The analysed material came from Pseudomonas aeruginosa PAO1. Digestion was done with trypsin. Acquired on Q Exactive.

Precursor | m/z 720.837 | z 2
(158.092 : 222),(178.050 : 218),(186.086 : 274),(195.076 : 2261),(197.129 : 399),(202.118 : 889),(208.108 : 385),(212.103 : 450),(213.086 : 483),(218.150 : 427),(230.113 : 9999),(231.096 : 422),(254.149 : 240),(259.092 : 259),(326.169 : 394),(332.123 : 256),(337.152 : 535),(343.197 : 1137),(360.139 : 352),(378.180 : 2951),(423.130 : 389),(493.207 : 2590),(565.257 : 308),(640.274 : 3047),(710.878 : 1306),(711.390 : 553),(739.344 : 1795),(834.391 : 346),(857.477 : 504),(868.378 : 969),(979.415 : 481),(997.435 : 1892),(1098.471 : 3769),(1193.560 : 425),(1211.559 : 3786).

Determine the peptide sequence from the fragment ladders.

The precursor, m/z 720.837 with charge state 2+, has neutral mass 1439.659 Da.

y series, C-terminal end first, starting from the mass of water plus a proton (19.018):
y2 218.150: +199.132 = perhaps A + K (order unknown)
y3 378.180: +160.030 = C(+57.02)
y4 493.207: +115.027 = D
y5 640.274: +147.067 = F
y6 739.344: +99.070 = V
y7 868.378: +129.034 = E
y8 997.435: +129.057 = E
y9 1098.471: +101.036 = T
y10 1211.559: +113.088 = L/I
Remainder from the last y ion to MH+: 229.11 = perhaps Q + T (order unknown)

Starting from a proton (1.007), the b series reads from the N-terminus:
b2 230.113: +229.106 = perhaps Q + T (order unknown)
b3 343.197: +113.084 = L/I

So far the sequence reads (229.106 Da)LTEEVFDC(+57.02)(199.132 Da), with masses in place of the unread parts. L = Leu or Ile.

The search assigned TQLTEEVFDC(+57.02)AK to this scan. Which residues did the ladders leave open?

TQ accounts for the 229.106 gap (calc. 229.106).
AK accounts for the 199.132 gap (calc. 199.132).
Calculated mass 1439.660 Da; observed 1439.659 Da.

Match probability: 99%
Ion assignments:
* 202.12 = a2
* 212.10 = b2-H2O
* 213.09 = b2-NH3
* 218.15 = y2
* 230.11 = b2
* 231.10 = int TE
* 259.09 = int EE
* 326.17 = b3-NH3
* 343.20 = b3
* 360.14 = int TEE
* 378.18 = y3
* 423.13 = int FDC(+57.02)
* 493.21 = y4
* 640.27 = y5
* 739.34 = y6
* 868.38 = y7
* 979.42 = y8-H2O
* 997.44 = y8
* 1098.47 = y9
* 1193.56 = y10-H2O
* 1211.56 = y10